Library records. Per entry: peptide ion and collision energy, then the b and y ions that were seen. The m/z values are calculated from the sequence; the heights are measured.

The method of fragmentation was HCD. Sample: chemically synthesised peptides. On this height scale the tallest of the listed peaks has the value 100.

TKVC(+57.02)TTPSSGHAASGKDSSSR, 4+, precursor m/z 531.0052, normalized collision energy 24
230.150=27 b2
276.125=2 y5++
295.652=2 b5++
329.218=10 b3
346.176=8 b6++
349.183=4 y3
368.179=6 y11+++
387.187=3 y12+++
416.197=5 y13+++
436.215=9 y4
438.218=2 b8++
447.717=5 y9++
477.559=69 y15+++
483.236=10 y10++
489.249=3 b4
511.241=8 y16+++
524.260=5 b16+++
544.924=3 y17+++
551.242=16 y5
551.765=7 y11++
562.602=9 b17+++
578.774=5 b11++
580.276=13 y12++
590.297=6 b5
591.613=2 b18+++
598.267=33 y18+++
614.293=4 b12++
623.792=19 y13++
631.290=36 y19+++
649.812=2 b13++
667.308=18 y14++
691.344=16 b6
693.328=3 b14++
715.835=100 y15++
721.838=4 b15++
766.358=11 y16++
785.886=3 b16++
816.882=19 y17++
875.429=1 b8
896.898=1 y18++
1019.483=1 b10

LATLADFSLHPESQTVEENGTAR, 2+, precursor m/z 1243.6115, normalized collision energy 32
175.119=3 y1
185.128=2 b2
246.156=2 y2
286.176=7 b3
399.260=1 b4
404.225=2 y4
470.297=2 b5
518.268=8 y5
585.324=5 b6
647.311=7 y6
709.331=2 y13++
732.393=3 b7
776.353=5 y7
777.861=8 y14++
819.425=3 b8
875.422=2 y8
877.919=4 y16++
932.509=2 b9
951.453=14 y17++
976.469=5 y9
1008.966=4 y18++
1044.485=3 y19++
1069.568=25 b10
1101.027=3 y20++
1104.528=3 y10
1151.551=4 y21++
1191.560=9 y11
1295.663=2 b12
1320.603=4 y12
1382.695=1 b13
1417.655=100 y13
1510.754=2 b14
1554.714=25 y14
1667.798=5 y15
1754.830=6 y16
1839.912=1 b17
1901.899=1 y17

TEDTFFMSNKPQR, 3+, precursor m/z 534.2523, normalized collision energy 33
175.119=16 y1
200.619=2 y3++
231.098=61 b2
303.178=4 y2
321.688=2 y5++
365.204=13 y6++
400.230=78 y3
430.724=27 y7++
447.172=6 b4
504.258=64 y8++
528.325=17 y4
577.792=48 y9++
594.241=2 b5
628.316=37 y10++
642.368=20 y5
685.830=100 y11++
729.400=70 y6
750.351=21 y12++
860.441=59 y7
1007.509=44 y8
1154.578=8 y9

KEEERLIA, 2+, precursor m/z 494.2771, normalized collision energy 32
203.139=2 y2
258.145=3 b2
336.669=5 b5++
393.211=7 b6++
449.753=13 b7++
472.324=6 y4
601.367=17 y5
672.331=3 b5
730.409=54 y6
785.415=3 b6
859.452=100 y7

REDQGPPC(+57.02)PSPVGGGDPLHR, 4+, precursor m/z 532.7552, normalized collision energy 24
175.119=2 y1
261.661=4 y4++
265.122=3 b4++
293.633=9 b5++
335.514=4 y10+++
342.159=25 b6++
390.685=15 b7++
396.876=13 y12+++
401.178=3 b3
404.707=3 y8++
454.241=1 y9++
470.701=9 b8++
482.570=2 y14+++
502.767=49 y10++
514.921=22 y15+++
522.315=14 y4
529.237=9 b4
533.928=2 y16+++
546.283=8 y11++
562.743=2 b10++
586.258=77 b5
594.810=100 y12++
637.342=2 y5
674.825=11 y13++
683.311=7 b6
723.351=64 y14++
751.385=2 y7
771.878=2 y15++
808.406=11 y8
907.474=1 y9
940.394=9 b8
1004.527=4 y10
1188.612=4 y12

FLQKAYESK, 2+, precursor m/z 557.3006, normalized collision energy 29
147.113=50 y1
234.145=100 y2
363.187=18 y3
526.251=23 y4
588.350=9 b5
597.288=41 y5
751.414=13 b6
853.441=6 y7
880.456=26 b7
967.488=7 b8

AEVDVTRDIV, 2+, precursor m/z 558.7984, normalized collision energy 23
118.086=18 y1
201.087=100 b2
231.170=4 y2
300.155=21 b3
415.182=17 b4
443.717=23 b8++
458.759=26 y8++
500.259=18 b9++
502.298=10 y4
514.251=11 b5
523.280=3 y9++
603.346=54 y5
615.298=2 b6
702.414=31 y6
771.400=12 b7
817.441=98 y7
886.427=59 b8
916.510=96 y8
999.511=27 b9

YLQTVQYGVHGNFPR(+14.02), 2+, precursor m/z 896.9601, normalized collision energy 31
189.135=1 y1
277.155=4 b2
286.187=4 y2
405.213=6 b3
506.261=5 b4
594.799=1 y10++
604.320=9 y5
605.329=4 b5
644.333=1 y11++
741.379=12 y6
758.886=5 y13++
840.448=2 y7
896.451=1 b7
897.469=100 y8
1060.532=16 y9
1188.591=21 y10
1189.600=10 b10
1287.659=6 y11
1388.707=7 y12

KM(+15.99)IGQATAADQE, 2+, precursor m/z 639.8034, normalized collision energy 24
148.060=23 y1
276.119=62 y2
373.697=6 b7++
389.222=35 b3
391.146=57 y3
409.215=16 b8++
444.734=30 b9++
446.243=9 b4
462.183=34 y4
502.247=66 b10++
533.220=33 y5
566.277=72 b11++
574.302=42 b5
634.268=30 y6
645.339=56 b6
705.305=19 y7
746.387=59 b7
817.424=74 b8
833.364=3 y8
888.461=100 b9
890.385=10 y9
1003.469=77 y10
1131.546=14 b11

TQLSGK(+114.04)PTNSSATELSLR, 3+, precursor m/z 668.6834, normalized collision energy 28
175.119=11 y1
230.114=100 b2
288.203=4 y2
343.198=21 b3
375.235=12 y3
488.319=20 y4
617.362=15 y5
638.331=31 y12++
718.409=33 y6
729.389=10 b6
759.400=12 y13++
789.446=34 y7
831.426=42 y15++
876.479=27 y8
887.968=64 y16++
963.511=26 y9
1077.553=14 y10
1178.601=8 y11
1275.654=86 y12

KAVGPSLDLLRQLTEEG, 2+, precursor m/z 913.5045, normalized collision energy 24
200.139=9 b2
205.082=2 y2
299.208=31 b3
334.124=2 y3
356.229=18 b4
435.172=6 y4
453.282=2 b5
540.314=4 b6
548.256=2 y5
639.880=6 b12++
653.398=8 b7
676.315=5 y6
696.422=35 b13++
735.894=7 y13++
746.946=25 b14++
764.404=6 y14++
768.425=26 b8
811.467=62 b15++
813.938=21 y15++
832.416=13 y7
849.457=20 y16++
875.989=100 b16++
881.509=4 b9
945.500=6 y8
994.593=8 b10
1058.584=23 y9
1150.694=6 b11
1173.611=11 y10
1278.753=3 b12
1286.695=3 y11
1391.837=3 b13
1470.780=4 y13
1527.801=3 y14